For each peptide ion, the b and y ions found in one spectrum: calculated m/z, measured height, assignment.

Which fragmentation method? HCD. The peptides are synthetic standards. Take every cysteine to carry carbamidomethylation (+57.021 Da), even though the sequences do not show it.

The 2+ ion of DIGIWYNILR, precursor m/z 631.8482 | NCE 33
175.119	80	y1
229.118	290	b2
286.140	549	b3
288.203	50	y2
399.224	50	b4
401.287	30	y3
432.740	20	y6^2+
515.330	130	y4
585.303	20	b5
678.393	360	y5
864.473	999	y6
977.557	70	y7
1034.578	500	y8

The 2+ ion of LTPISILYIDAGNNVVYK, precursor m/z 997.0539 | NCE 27
147.113	80	y1
215.139	60	b2
310.176	210	y2
312.192	60	b3
409.245	150	y3
425.276	50	b4
508.313	20	y4
512.308	110	b5
622.356	30	y5
625.392	160	b6
736.399	20	y6
738.476	100	b7
793.420	240	y7
864.457	270	y8
889.988	519	y16^2+
901.539	120	b8
940.512	20	y17^2+
979.484	649	y9
1014.623	30	b9
1092.568	599	y10
1255.632	999	y11
1368.716	689	y12
1481.800	150	y13
1568.832	290	y14
1778.969	50	y16

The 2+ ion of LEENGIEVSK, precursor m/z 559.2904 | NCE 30
147.113	90	y1
234.145	290	y2
243.134	859	b2
333.213	190	y3
372.177	80	b3
373.706	10	y7^2+
462.256	310	y4
502.748	10	y9^2+
543.241	70	b5
575.340	70	y5
632.361	290	y6
746.404	370	y7
875.447	999	y8
1004.490	360	y9

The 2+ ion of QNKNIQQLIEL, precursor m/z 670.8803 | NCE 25
132.102	59	y1
243.109	39	b2
261.145	274	y2
363.698	20	b6^2+
371.204	20	b3
374.229	176	y3
427.728	333	b7^2+
484.270	999	b8^2+
485.247	20	b4
487.313	39	y4
540.812	333	b9^2+
598.331	118	b5
605.333	313	b10^2+
615.371	78	y5
726.389	118	b6
743.430	59	y6
854.448	137	b7
967.532	235	b8
1080.616	313	b9
1098.652	39	y9

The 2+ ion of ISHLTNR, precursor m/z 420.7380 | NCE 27
175.119	70	y1
201.123	60	b2
289.162	20	y2
320.680	999	y5^2+
338.182	140	b3
364.196	719	y6^2+
390.210	290	y3
451.266	30	b4
503.294	569	y4
640.353	240	y5
727.385	170	y6

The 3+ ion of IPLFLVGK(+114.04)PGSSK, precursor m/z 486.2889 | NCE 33
147.113	60	y1
211.144	220	b2
234.145	40	y2
238.129	230	y5^2+
321.177	40	y3
324.228	20	b3
378.198	70	y4
387.709	20	y7^2+
437.243	10	y8^2+
471.297	280	b4
475.251	999	y5
567.319	20	y10^2+
584.381	70	b5
672.388	50	y12^2+
683.449	40	b6
717.389	60	y6
740.471	10	b7
774.410	240	y7
873.479	140	y8
986.563	70	y9
1133.631	50	y10
1246.715	20	y11

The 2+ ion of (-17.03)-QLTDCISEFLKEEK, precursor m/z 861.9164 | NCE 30
147.113	150	y1
225.123	50	b2
276.155	220	y2
326.171	190	b3
405.198	230	y3
441.198	400	b4
505.264	10	y8^2+
533.293	340	y4
561.806	30	y9^2+
601.229	330	b5
641.821	420	y10^2+
646.377	190	y5
699.334	170	y11^2+
714.313	160	b6
749.858	210	y12^2+
793.445	260	y6
801.345	70	b7
922.488	190	y7
930.387	20	b8
1009.520	999	y8
1077.456	40	b9
1122.604	260	y9
1190.540	10	b10
1282.635	110	y10
1397.662	70	y11
1447.677	90	b12
1498.709	10	y12
1576.720	60	b13

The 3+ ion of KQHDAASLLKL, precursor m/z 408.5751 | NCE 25
132.102	470	y1
197.614	78	b3^2+
243.686	78	y4^2+
255.127	686	b4^2+
257.161	20	b2
260.197	725	y2
287.202	137	y5^2+
290.646	999	b5^2+
322.721	20	y6^2+
326.164	862	b6^2+
369.680	470	b7^2+
373.281	529	y3
394.220	157	b3
426.222	588	b8^2+
482.764	294	b9^2+
484.282	59	y9^2+
486.365	294	y4
509.247	196	b4
546.812	98	b10^2+
548.311	39	y10^2+
573.397	882	y5
580.284	176	b5
644.434	490	y6
651.321	176	b6
715.471	137	y7
738.353	216	b7
830.498	39	y8
851.437	392	b8
964.521	216	b9

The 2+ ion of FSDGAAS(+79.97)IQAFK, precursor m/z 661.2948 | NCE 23
147.113	500	y1
235.108	919	b2
294.181	330	y2
350.135	430	b3
365.218	569	y3
407.156	170	b4
478.193	470	b5
486.731	90	y9^2+
493.277	400	y4
544.245	639	y10^2+
549.230	240	b6
587.761	370	y11^2+
606.361	190	y5
773.359	769	y6
844.396	849	y7
915.434	300	y8
957.371	140	b9
972.455	729	y9
1087.482	999	y10
1174.514	330	y11

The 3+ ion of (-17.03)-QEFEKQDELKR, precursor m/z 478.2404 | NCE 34
175.119	589	y1
208.653	330	y3^2+
241.082	310	b2
273.174	70	y4^2+
303.214	669	y2
330.687	80	y5^2+
388.150	220	b3
394.717	120	y6^2+
416.298	669	y3
444.690	30	b7^2+
458.764	999	y7^2+
517.193	60	b4
523.285	460	y8^2+
545.341	400	y4
596.820	460	y9^2+
645.288	40	b5
660.367	619	y5
773.346	60	b6
788.426	669	y6
888.373	240	b7
916.521	130	y7
1017.416	40	b8

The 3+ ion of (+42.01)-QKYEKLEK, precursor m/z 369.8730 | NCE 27
147.113	380	y1
276.155	100	y2
299.171	70	b2
323.692	70	y5^2+
389.239	290	y3
405.224	290	y6^2+
469.271	999	y7^2+
481.253	170	b7^2+
517.334	120	y4
591.277	90	b4
646.377	70	y5
809.440	190	y6

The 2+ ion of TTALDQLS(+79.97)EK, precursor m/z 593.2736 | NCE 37
147.113	999	y1
203.103	619	b2
274.140	200	b3
276.155	80	y2
443.154	170	y3
912.407	130	y7